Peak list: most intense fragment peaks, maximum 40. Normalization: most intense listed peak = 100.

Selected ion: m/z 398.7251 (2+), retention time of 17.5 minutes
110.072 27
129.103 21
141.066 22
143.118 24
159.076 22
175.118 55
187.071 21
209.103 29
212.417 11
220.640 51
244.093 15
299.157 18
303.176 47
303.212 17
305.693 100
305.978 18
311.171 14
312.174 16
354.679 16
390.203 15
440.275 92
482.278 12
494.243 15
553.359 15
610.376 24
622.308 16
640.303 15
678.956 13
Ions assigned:
m/z 303.21: y2
m/z 440.28: y3
m/z 553.36: y4
m/z 610.38: y5
m/z 305.69: y5^2
m/z 187.07: b2
m/z 244.09: b3
m/z 494.24: b5
m/z 129.10: y1-H2O
m/z 159.08: a2
m/z 110.07: immonium H
Candidate: ADGIHRK (0.90)
PTMs: none; Mass error: +0.6 ppm; Bond coverage: 4 of 6; Species: Homo sapiens; Observed mass: 795.436 Da; Stretches of unproven order: A1-D2, R6-K7

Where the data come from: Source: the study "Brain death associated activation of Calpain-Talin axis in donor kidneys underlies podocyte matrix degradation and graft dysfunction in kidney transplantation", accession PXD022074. Sample species: Homo sapiens. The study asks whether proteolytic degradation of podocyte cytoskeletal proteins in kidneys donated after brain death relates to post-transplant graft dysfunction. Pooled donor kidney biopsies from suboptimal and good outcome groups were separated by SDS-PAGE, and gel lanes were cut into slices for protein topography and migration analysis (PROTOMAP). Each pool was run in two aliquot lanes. Experimental condition: run type: fraction series; material: kidney cortex biopsy, pooled; fraction: gel slice 03. Protease: trypsin. Instrument used: Q Exactive HF.